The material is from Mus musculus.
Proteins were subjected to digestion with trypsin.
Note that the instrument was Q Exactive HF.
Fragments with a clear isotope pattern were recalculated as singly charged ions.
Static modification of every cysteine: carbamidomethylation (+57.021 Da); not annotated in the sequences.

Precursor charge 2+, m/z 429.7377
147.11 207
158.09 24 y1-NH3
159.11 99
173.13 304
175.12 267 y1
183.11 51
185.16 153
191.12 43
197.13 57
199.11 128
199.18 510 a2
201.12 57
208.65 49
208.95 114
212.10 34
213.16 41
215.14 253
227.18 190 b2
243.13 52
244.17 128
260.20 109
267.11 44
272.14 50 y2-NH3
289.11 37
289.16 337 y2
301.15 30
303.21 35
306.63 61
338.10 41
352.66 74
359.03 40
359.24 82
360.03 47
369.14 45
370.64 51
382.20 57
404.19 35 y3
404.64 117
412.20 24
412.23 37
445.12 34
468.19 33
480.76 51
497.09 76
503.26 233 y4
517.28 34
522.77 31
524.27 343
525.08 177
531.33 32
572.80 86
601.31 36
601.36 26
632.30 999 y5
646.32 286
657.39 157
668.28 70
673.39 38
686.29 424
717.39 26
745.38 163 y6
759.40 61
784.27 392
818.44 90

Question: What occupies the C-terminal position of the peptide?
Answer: Arginine, written R.

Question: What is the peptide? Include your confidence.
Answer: LLEVDNR
Confidence: confident

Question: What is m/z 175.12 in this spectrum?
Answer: m/z 175.12 is y1: the last residue (R), charge 1+.

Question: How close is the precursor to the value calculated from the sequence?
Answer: Calculated m/z: 429.7376; error: +0.2 ppm.

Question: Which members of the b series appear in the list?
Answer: b2.